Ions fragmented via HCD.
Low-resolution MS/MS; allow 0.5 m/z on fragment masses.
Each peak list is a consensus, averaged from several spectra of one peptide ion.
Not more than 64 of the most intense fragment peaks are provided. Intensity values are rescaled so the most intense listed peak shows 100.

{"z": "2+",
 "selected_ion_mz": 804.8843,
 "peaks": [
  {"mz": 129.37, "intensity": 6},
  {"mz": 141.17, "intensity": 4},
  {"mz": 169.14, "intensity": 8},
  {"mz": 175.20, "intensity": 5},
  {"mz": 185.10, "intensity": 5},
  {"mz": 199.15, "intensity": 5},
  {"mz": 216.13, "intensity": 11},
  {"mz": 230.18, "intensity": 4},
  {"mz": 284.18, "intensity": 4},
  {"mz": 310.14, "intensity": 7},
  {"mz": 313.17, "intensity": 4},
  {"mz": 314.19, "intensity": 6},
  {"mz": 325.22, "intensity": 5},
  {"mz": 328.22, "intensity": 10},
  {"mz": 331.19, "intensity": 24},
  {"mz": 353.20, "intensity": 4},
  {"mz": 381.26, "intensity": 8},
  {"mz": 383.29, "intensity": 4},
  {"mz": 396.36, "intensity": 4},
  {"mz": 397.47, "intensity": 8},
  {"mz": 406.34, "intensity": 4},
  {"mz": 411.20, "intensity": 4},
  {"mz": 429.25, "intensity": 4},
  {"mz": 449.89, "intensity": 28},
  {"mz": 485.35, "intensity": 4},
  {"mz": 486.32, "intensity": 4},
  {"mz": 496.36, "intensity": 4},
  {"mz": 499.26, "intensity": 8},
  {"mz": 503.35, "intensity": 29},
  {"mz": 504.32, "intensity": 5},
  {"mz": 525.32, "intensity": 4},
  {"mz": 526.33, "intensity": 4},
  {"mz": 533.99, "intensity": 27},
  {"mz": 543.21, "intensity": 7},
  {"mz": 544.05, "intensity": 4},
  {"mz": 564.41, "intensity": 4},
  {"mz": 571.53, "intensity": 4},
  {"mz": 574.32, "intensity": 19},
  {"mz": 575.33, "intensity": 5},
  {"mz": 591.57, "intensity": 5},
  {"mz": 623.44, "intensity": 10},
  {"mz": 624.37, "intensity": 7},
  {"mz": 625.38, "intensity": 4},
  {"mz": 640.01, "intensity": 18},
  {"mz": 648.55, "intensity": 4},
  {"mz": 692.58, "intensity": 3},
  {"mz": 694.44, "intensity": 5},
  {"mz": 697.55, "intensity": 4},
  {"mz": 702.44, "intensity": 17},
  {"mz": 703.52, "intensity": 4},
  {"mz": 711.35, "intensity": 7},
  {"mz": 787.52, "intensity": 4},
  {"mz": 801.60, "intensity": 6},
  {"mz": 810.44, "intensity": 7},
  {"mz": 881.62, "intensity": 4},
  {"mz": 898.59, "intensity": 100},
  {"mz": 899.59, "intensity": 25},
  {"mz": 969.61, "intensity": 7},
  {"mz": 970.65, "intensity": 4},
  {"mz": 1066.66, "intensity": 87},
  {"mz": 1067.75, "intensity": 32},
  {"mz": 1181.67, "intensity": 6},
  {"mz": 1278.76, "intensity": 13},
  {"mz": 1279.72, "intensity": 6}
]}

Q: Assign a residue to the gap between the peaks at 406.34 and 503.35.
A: The observed gap, 97.01, agrees with the residue mass of proline (P), 97.05.

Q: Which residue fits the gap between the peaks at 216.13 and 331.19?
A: The gap amounts to 115.06; the matching residue is aspartate (D) at residue mass 115.03.

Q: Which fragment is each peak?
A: {"175.20": "y1", "199.15": "b2-NH3", "216.13": "b2", "313.17": "b3-H2O", "314.19": "b3-NH3", "331.19": "b3", "406.34": "y4", "411.20": "b4-NH3", "449.89": "y9(2+)", "503.35": "y5", "504.32": "y5 13C", "525.32": "b5-H2O", "526.33": "b5-NH3", "533.99": "y11(2+)", "543.21": "b5", "574.32": "y6", "575.33": "y6 13C", "591.57": "y12(2+)", "623.44": "b6-NH3", "640.01": "y13(2+)", "694.44": "b7-NH3", "697.55": "y14(2+)", "702.44": "y7", "703.52": "y7 13C", "711.35": "b7", "801.60": "y8", "881.62": "y9-NH3", "898.59": "y9", "899.59": "y9 13C", "969.61": "y10", "970.65": "y10 13C", "1066.66": "y11", "1067.75": "y11 13C", "1181.67": "y12", "1278.76": "y13", "1279.72": "y13 13C"}

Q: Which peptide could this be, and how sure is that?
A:
1. TNDPDPAPVQAPSGSR	near certain, 99%

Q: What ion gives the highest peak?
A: mz=898.59; ion=y9; description=the last 9 residues (PVQAPSGSR), charge 1+

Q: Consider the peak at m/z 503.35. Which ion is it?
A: m/z 503.35 = y5; the last 5 residues (PSGSR), charge 1+.

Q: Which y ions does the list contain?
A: y1, y4, y5, y6, y7, y8, y9, y10, y11, y12, y13 and y14.